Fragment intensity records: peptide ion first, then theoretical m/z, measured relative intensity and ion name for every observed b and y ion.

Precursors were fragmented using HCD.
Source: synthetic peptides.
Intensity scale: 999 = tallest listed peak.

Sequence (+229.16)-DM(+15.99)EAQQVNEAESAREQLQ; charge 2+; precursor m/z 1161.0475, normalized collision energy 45
147.076 180 y1
260.160 80 y2
345.197 999 b1
388.219 10 y3
492.233 40 b2
621.275 80 b3
673.363 50 y5
692.312 60 b4
744.400 80 y6
820.371 40 b5
831.432 140 y7
948.429 50 b6
960.474 20 y8
1031.512 110 y9
1160.554 20 y10
1274.597 40 y11
1373.666 40 y12
1501.724 20 y13
1629.783 20 y14
1700.820 20 y15

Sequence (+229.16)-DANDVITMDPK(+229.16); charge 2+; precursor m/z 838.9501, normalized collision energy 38
345.197 270 b1
376.276 110 y1
416.234 50 b2
473.328 999 y2
530.277 90 b3
574.315 160 y8(2+)
588.355 20 y3
645.304 430 b4
744.373 170 b5
820.444 40 y5
857.457 80 b6
958.504 40 b7
1032.596 10 y7
1204.572 100 b9

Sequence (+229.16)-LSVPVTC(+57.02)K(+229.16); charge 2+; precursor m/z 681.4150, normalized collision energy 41
343.254 490 b1
376.276 250 y1
430.286 999 b2
529.355 280 b3
536.306 200 y2
626.407 40 b4
637.354 330 y3
725.476 40 b5
736.422 60 y4
833.475 559 y5
932.544 40 y6
1019.576 60 y7

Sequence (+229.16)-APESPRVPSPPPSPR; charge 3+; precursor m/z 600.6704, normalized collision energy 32
175.119 120 y1
272.172 90 y2
277.158 40 y5(2+)
301.207 420 b1
325.685 230 y6(2+)
417.727 90 y8(2+)
434.248 579 b6(2+)
456.257 30 y4
467.261 30 y9(2+)
483.782 180 b7(2+)
527.303 480 b3
553.309 80 y5
575.825 470 b9(2+)
593.838 130 y11(2+)
614.335 240 b4
624.351 30 b10(2+)
637.354 999 y12(2+)
650.362 260 y6
672.877 80 b11(2+)
701.875 10 y13(2+)
721.404 30 b12(2+)
737.394 70 y7
750.402 879 y14(2+)
764.920 500 b13(2+)
813.446 100 b14(2+)
834.447 529 y8
933.515 150 y9

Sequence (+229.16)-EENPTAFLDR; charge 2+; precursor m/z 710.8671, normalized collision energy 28
175.119 999 y1
290.146 40 y2
359.213 230 b1
403.230 40 y3
488.255 290 b2
550.298 50 y4
602.298 290 b3
621.336 50 y5
800.399 80 b5
819.436 230 y7
871.436 200 b6
933.479 180 y8
1018.504 120 b7
1062.521 120 y9
1131.588 50 b8
1246.615 440 b9

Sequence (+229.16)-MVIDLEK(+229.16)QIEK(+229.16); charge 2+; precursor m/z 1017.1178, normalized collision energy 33
361.211 450 b1
376.276 699 y1
460.279 549 b2
505.318 360 y2
552.363 230 y5(2+)
573.363 310 b3
618.402 250 y3
673.426 999 y7(2+)
688.390 799 b4
708.420 200 b8(2+)
730.940 170 y8(2+)
746.461 210 y4
764.962 120 b9(2+)
787.482 120 y9(2+)
801.474 130 b5
829.484 410 b10(2+)
837.016 170 y10(2+)
930.517 220 b6
1103.719 260 y5
1232.761 150 y6
1287.775 120 b7
1345.846 350 y7
1415.833 150 b8
1460.872 210 y8
1528.917 130 b9
1573.957 110 y9
1657.960 150 b10
1673.025 90 y10

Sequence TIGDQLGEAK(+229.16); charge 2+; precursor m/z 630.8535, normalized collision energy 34
215.139 120 b2
272.160 20 b3
376.276 200 y1
387.187 40 b4
447.313 350 y2
515.246 50 b5
576.355 160 y3
633.377 999 y4
685.352 50 b7
746.461 350 y5
874.520 80 y6
989.547 40 y7
1046.568 240 y8

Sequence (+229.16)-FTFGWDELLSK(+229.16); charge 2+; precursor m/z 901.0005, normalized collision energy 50
376.276 270 y1
377.239 999 b1
463.308 300 y2
478.286 519 b2
576.392 90 y3
625.355 180 b3
682.376 230 b4
689.476 30 y4
818.518 20 y5
868.456 40 b5
983.482 200 b6
1112.525 40 b7